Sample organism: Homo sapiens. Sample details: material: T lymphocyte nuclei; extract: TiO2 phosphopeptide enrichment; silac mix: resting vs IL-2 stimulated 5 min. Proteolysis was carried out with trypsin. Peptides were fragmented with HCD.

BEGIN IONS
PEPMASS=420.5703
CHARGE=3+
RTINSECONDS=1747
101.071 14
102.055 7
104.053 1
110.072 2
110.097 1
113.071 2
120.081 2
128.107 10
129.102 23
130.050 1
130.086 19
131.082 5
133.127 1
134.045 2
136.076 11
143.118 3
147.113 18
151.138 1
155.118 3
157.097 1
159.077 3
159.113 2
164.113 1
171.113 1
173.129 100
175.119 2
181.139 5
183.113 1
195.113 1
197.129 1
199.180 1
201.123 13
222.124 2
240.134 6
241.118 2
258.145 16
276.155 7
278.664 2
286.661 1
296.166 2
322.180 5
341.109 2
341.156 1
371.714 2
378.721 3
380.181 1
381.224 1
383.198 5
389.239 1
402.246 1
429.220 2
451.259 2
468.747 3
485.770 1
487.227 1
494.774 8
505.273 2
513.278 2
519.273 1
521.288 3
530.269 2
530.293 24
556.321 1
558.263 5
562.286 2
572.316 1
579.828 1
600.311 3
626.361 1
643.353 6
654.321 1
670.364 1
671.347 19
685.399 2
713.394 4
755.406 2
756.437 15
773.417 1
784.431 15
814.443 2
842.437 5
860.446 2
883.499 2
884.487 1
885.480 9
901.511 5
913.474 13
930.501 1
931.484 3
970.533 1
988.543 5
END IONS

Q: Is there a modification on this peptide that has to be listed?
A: No, there is none to report.

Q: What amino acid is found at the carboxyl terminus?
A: K = lysine.

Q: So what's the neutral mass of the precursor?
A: The calculation (m/z − 1.00728) × 3 returns 1258.689 Da.

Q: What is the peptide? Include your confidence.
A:
#1 TVASGGRELIEK - 99%

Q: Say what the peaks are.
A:
173.129 → a2
530.293 → y10(2+)
129.102 → y1-H2O
130.086 → y1-NH3
147.113 → y1
258.145 → y2-H2O
201.123 → b2
494.774 → y9(2+)
276.155 → y2
102.055 → immonium E
131.082 → internal AS-CO
988.543 → y9
901.511 → y8
159.077 → internal AS
143.118 → internal VA-CO
521.288 → y10-H2O(2+)
883.499 → y8-H2O
451.259 → y8(2+)
183.113 → b2-H2O
171.113 → internal VA
970.533 → y9-H2O
884.487 → y8-NH3
389.239 → y3
485.770 → y9-H2O(2+)
579.828 → y11(2+)